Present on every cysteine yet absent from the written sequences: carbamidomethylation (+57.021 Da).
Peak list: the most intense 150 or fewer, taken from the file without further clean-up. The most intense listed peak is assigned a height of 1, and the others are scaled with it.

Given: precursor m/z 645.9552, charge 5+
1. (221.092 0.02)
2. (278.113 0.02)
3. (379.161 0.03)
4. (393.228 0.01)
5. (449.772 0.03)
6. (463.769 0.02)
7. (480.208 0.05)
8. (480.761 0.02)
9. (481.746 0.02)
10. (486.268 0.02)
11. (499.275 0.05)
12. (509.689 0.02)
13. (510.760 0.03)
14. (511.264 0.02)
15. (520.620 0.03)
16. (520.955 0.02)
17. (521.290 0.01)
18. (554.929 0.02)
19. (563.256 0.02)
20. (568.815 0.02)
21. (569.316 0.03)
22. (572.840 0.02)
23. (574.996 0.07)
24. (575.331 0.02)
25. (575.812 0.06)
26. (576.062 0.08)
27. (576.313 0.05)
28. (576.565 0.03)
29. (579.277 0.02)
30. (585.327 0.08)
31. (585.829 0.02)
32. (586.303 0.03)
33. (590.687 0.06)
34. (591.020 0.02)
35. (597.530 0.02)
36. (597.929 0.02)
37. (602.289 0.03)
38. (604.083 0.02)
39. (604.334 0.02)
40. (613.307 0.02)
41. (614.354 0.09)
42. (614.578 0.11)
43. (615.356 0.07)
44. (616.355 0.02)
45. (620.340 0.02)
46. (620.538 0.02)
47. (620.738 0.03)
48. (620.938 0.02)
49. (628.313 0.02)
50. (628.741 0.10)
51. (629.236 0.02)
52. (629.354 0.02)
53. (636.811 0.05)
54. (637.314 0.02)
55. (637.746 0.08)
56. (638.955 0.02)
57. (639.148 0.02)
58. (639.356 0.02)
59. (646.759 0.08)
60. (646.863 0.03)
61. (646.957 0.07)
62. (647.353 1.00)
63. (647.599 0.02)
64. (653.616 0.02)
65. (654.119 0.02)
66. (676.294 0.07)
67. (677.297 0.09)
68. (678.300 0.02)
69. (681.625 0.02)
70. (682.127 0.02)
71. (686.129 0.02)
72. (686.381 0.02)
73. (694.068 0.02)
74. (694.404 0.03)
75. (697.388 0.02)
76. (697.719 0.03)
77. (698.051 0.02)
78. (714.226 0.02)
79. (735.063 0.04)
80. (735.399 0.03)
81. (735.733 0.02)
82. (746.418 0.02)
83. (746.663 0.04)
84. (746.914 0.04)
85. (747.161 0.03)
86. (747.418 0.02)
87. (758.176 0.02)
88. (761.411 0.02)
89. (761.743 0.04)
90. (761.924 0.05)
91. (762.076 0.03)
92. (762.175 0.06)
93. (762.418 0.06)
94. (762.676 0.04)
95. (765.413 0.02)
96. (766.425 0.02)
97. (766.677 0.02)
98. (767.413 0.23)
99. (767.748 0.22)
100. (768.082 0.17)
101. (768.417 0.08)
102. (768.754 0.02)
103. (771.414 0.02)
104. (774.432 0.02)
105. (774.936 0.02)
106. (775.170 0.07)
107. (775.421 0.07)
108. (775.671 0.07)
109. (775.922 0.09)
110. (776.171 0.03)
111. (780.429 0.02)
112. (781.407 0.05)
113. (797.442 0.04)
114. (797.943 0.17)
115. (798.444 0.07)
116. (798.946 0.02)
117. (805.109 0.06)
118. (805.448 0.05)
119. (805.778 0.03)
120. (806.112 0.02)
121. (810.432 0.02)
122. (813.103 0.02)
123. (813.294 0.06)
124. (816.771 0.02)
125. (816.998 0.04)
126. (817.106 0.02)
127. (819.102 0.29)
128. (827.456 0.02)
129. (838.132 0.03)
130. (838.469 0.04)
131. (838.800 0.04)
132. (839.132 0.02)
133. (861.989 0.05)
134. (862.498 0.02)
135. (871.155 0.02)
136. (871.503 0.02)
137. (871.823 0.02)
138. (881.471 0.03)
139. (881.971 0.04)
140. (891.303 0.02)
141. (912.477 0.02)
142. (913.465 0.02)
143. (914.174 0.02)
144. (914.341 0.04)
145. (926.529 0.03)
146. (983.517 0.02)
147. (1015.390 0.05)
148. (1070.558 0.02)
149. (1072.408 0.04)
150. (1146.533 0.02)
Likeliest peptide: KDNKEVVLPPISNRREVDFGPGVGRKGVY
Estimated probability: 90%
Molecular formula: C143H233N43O42; Intensity explained: 21%; Backbone bonds with an ion: 10 of 28; Protein: Saccharopine dehydrogenase NADP binding domain-containing protein (CHLRE_16g666050v5, A8JF72); Taxon: Chlamydomonas reinhardtii
Fragment annotation: 463.769: b8(2+); 486.268: b4; 568.815: y11(2+); 569.316: y11(2+) M+1; 620.340: y28(5+); 620.538: y28(5+) M+1; 620.738: y28(5+) M+2; 620.938: y28(5+) M+3; 697.388: b18(3+); 697.719: b18(3+) M+1; 698.051: b18(3+) M+2; 735.063: y20(3+); 735.399: y20(3+) M+1; 735.733: y20(3+) M+2; 765.413: b20(3+); 767.413: y21(3+); 767.748: y21(3+) M+1; 768.082: y21(3+) M+2; 768.417: y21(3+) M+3; 805.109: y22(3+); 805.448: y22(3+) M+1; 805.778: y22(3+) M+2; 806.112: y22(3+) M+3; 816.771: b22(3+); 817.106: b22(3+) M+1; 838.132: y23(3+); 838.469: y23(3+) M+1; 838.800: y23(3+) M+2; 839.132: y23(3+) M+3; 871.155: y24(3+); 914.174: y25(3+); 926.529: b8

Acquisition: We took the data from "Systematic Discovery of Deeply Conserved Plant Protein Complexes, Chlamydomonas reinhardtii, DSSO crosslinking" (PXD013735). The sample under study is from Chlamydomonas reinhardtii. Recorded for this sample: run type: fraction series; strain: UTEX 90; material: whole-cell native extract; treatment: DSSO crosslinking (0.5 mM, 1 hour); extract: size exclusion chromatography fraction of native extract; fraction: SEC fraction 14. For digestion, chymotrypsin was used. These are CID spectra acquired on Orbitrap Fusion Lumos.